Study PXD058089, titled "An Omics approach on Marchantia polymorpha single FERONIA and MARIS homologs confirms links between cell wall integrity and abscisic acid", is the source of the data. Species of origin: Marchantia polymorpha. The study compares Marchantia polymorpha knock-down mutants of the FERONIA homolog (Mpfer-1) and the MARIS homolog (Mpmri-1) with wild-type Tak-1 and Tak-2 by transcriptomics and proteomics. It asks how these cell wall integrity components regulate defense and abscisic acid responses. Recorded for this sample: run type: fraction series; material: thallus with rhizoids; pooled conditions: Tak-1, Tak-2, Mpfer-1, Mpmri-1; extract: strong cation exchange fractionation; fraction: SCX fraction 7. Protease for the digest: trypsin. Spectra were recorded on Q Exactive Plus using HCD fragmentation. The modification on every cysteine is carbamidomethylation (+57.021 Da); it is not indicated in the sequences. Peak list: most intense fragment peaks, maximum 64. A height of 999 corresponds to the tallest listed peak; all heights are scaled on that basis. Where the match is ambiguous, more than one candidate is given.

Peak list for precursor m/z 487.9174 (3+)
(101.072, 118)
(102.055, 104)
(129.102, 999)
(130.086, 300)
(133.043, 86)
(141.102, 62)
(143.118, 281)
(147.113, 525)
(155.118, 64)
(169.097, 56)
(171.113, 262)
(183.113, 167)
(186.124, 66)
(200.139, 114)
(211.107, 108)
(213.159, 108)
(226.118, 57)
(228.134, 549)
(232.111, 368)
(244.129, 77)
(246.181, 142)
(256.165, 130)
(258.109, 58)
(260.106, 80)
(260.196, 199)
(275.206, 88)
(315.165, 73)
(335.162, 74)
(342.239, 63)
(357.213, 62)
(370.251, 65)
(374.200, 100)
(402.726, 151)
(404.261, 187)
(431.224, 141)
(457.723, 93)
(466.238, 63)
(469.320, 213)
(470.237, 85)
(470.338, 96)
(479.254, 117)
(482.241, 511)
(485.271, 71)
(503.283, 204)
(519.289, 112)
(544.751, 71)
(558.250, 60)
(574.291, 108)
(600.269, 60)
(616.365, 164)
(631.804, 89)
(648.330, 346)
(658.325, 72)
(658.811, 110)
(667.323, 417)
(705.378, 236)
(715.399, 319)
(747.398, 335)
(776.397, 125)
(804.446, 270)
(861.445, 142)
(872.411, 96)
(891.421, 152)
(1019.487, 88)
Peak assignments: 101.072 [Imm-Q]; 102.055 [Imm-E]; 129.102 [y(1)-H2O]; 130.086 [y(1)-NH3]; 133.043 [Imm-C(cam)]; 147.113 [y(1)]; 183.113 [b(2)-NH3]; 200.139 [b(2)]; 246.181 [y(2)]; 315.165 [b(3)]; 335.162 [b(6)-NH3++]; 357.213 [y(3)-NH3]; 482.241 [precursor-NH3+++]; 485.271 [y(4)-H2O]; 503.283 [y(4)]; 544.751 [b(9)++]; 574.291 [y(9)++]; 600.269 [b(10)-NH3++]; 616.365 [y(5)]; 631.804 [y(10)++]; 658.325 [b(11)++]; 658.811 [y(11)-NH3++]; 667.323 [y(11)++]; 776.397 [y(6)]; 891.421 [y(7)]; 1019.487 [y(8)]
Match: KADKQDCIEQVK
ID confidence: 99%
Lower-ranked matches: none
Modifications: only the fixed ones
Monoisotopic mass: 1460.7293 Da
Mass error: +0.7 ppm
Explained intensity: 46%
Bond coverage: 11 of 11
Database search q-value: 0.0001